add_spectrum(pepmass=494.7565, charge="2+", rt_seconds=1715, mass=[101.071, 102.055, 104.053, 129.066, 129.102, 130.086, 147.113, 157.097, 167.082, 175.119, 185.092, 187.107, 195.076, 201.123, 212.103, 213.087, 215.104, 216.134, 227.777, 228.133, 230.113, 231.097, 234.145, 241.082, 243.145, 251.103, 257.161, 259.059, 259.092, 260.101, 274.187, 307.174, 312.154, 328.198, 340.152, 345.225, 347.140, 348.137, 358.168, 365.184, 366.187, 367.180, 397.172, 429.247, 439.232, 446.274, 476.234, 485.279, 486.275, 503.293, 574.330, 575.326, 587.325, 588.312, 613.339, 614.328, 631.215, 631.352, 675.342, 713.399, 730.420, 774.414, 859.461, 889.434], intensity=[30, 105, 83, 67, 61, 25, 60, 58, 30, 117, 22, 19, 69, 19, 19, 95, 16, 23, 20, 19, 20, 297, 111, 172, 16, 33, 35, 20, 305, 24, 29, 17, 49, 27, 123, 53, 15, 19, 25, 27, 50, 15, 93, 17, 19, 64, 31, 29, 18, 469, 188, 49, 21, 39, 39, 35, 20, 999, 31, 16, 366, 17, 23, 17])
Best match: EEVGAGTAVR
ID confidence: very strong
Elemental formula: C40H69N13O16; Calculated monoisotopic mass: 987.4985 Da; Precursor error: -0.1 ppm; Matched intensity: 78%; Bond coverage: 9 of 9; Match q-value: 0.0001; Protein match: Nebulette (Nebl, B7ZCI2); Species: Mus musculus
Fragment assignments:
- 175.119: y1
- 274.187: y2
- 345.225: y3
- 446.274: y4
- 503.293: y5
- 574.330: y6
- 631.352: y7
- 730.420: y8
- 859.461: y9
- 259.092: b2
- 257.161: y2-NH3
- 328.198: y3-NH3
- 429.247: y4-NH3
- 485.279: y5-H2O
- 243.145: y5-H2O²⁺
- 613.339: y7-H2O
- 614.328: y7-NH3
- 307.174: y7-H2O²⁺
- 713.399: y8-NH3
- 241.082: b2-H2O
- 340.152: b3-H2O
- 397.172: b4-H2O
- 102.055: a1
- 231.097: a2
- 101.071: GA-CO internal
- 129.066: GA internal
- 129.102: VG-CO internal
- 157.097: VG internal
- 212.103: AGT-H2O internal
- 228.133: VGA internal
- 230.113: AGT internal
Likely also present: VDVSPTSQR [z=2] - b2 215.104, y5 588.312, y6 675.342, y7 774.414, y8 889.434

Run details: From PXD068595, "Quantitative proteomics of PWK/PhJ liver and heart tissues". The origin of the sample is Mus musculus. Sample details: strain: PWK/PhJ; material: heart. Protein cleavage by trypsin. Instrument and fragmentation method: Orbitrap Exploris 480, HCD.